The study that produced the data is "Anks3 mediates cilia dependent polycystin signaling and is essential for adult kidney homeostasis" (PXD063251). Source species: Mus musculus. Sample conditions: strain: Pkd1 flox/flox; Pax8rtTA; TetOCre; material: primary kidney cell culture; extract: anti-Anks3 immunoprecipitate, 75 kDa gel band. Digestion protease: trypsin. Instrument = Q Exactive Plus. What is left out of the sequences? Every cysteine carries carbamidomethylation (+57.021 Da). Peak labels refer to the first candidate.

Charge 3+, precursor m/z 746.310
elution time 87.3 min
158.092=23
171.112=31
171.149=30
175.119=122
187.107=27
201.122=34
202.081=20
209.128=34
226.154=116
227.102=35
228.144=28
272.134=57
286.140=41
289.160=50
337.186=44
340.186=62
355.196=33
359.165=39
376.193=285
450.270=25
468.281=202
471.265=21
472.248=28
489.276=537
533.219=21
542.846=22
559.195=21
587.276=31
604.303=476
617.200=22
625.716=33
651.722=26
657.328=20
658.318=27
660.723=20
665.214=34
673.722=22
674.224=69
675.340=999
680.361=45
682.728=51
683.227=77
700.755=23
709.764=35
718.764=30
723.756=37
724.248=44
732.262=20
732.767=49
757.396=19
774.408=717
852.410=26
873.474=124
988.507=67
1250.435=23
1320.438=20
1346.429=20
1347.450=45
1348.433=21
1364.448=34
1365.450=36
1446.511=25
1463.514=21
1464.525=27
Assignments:
y_1 +R: 175.119
y_2 +N: 289.160
y_3 +S: 376.193
y_4 +I: 489.276
y_5 +D: 604.303
y_6 +A: 675.340
y_7 +V: 774.408
y_8 +V: 873.474
y_9 +D: 988.507
b_2 +KP: 226.154
b_3 +E: 355.196
b_4 +L: 468.281
b_6 +PD: 680.361
b_12: 1364.448
b_12(2+): 682.728
b_13 +V: 1463.514
b_13(2+): 732.262
y_1-NH3: 158.092
y_2-NH3: 272.134
y_3-NH3: 359.165
y_4-H2O: 471.265
y_4-NH3: 472.248
y_5-NH3: 587.276
y_6-H2O: 657.328
y_6-NH3: 658.318
b_2-NH3: 209.128
b_3-H2O: 337.186
b_4-H2O: 450.270
b_12-H2O: 1346.429
b_12-H2O(2+): 673.722
internal VA: 171.112
internal IS: 201.122
internal SN: 202.081
internal PE: 227.102
internal VAD: 286.140
internal PEL: 340.186
b_12(2+) 13C: 683.227
b_12 13C: 1365.450
b_13 13C: 1464.525
Peptide call: KPELPDGDNDDDVVADISNR plus an iron(III) ion in place of three protons (+52.911 Da), site not determined (strong)
Protein: Scinderin (Scin, Q60604)
Protein positions: 227-246
Species: Mus musculus
Precursor neutral mass: 2235.908 Da